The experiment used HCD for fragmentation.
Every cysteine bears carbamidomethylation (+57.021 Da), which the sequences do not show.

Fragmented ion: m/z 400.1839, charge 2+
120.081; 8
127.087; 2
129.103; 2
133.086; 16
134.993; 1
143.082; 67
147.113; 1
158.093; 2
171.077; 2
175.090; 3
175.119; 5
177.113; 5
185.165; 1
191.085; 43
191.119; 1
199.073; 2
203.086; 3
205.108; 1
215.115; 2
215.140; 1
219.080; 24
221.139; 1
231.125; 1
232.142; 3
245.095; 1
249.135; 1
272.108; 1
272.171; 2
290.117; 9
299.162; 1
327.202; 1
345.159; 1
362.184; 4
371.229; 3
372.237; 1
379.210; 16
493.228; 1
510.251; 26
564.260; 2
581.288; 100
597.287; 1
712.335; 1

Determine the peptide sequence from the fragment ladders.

The precursor at m/z 400.1839 with charge 2+ has a neutral mass of 798.353 Da.

Start at 19.018 (water plus a proton) and follow the y series from the C-terminus:
y1 175.119: +156.101 = R
y2 232.142: +57.023 = G
y3 379.210: +147.068 = F
y4 510.251: +131.041 = M
y5 581.288: +71.037 = A
y6 712.335: +131.047 = M
Final y -> MH+: 87.03 = S

For the b series, read from the N-terminus and start from a proton (1.007):
b2 219.080: +218.073 = possibly A + M(+15.99), or M + S
b3 290.117: +71.037 = A

The assignment is SMAMFGR, and calculation gives its mass as 798.352 Da.

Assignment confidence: confident, 99%
Identified fragments:
m/z 120.081: imm(F)
m/z 158.093: y1-NH3
m/z 175.090: int(MA-CO)
m/z 175.119: y1
m/z 191.085: a2
m/z 203.086: int(MA)
m/z 215.115: y2-NH3
m/z 219.080: b2
m/z 232.142: y2
m/z 272.108: b3-H2O
m/z 290.117: b3
m/z 362.184: y3-NH3
m/z 379.210: y3
m/z 493.228: y4-NH3
m/z 510.251: y4
m/z 564.260: y5-NH3
m/z 581.288: y5
m/z 712.335: y6